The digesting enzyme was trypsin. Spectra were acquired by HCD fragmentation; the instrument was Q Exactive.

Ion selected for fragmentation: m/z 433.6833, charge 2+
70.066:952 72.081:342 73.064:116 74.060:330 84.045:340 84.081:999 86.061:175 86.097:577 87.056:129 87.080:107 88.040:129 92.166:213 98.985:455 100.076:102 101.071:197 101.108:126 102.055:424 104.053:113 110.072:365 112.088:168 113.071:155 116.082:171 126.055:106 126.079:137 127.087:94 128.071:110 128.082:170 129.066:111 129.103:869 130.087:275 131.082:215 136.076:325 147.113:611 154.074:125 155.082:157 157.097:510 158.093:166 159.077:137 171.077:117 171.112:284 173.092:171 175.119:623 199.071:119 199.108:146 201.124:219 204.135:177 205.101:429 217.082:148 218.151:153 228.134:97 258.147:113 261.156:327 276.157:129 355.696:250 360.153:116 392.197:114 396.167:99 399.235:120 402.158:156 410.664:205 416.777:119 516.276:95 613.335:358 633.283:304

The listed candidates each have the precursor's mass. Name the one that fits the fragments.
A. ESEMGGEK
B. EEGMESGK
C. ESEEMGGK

Final answer: C, ESEEMGGK. Matching b and y ions: 3 for A, 2 for B and 5 for C.

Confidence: high, 98%
Peak labels: imm K-NH3 at 84.081, y1-H2O at 129.103, y1 at 147.113, a1 at 102.055, imm E-H2O at 84.045, y3 at 261.156, y1-NH3 at 130.087, y2 at 204.135, b2 at 217.082, imm K at 101.108, b2-H2O at 199.071, y7-H2O²⁺ at 360.153, y4 at 392.197, imm M at 104.053